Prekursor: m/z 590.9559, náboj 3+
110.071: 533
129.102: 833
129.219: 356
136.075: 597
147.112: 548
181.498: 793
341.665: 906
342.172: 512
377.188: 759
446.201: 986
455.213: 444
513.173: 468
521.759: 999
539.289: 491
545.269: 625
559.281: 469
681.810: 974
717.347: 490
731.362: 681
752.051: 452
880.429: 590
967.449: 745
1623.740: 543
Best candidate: RSSDVHAVDHSGNVYK
How sure: 90%
Next best: none found
Molecular formula: C74H115N25O26; Calculated mass: 1769.8445 Da; Precursor error: +0.8 ppm; Intensity explained: 51%; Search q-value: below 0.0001; Order taken from the database: R1-D4, V8-D9, H10-N13, V14-Y15
Interpreted peaks: 446.20 = b4, 681.81 = b13^2+, 341.67 = b6^2+, 129.10 = y1-H2O, 377.19 = b7^2+, 967.45 = b9, 545.27 = b5, 136.08 = Y immonium, 147.11 = y1, 110.07 = H immonium

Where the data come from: The sample was sourced from Toxoplasma gondii ME49. Sample conditions: strain: ME49; extract: in-gel tryptic digest. Enzyme: trypsin. The instrument was Orbitrap Eclipse.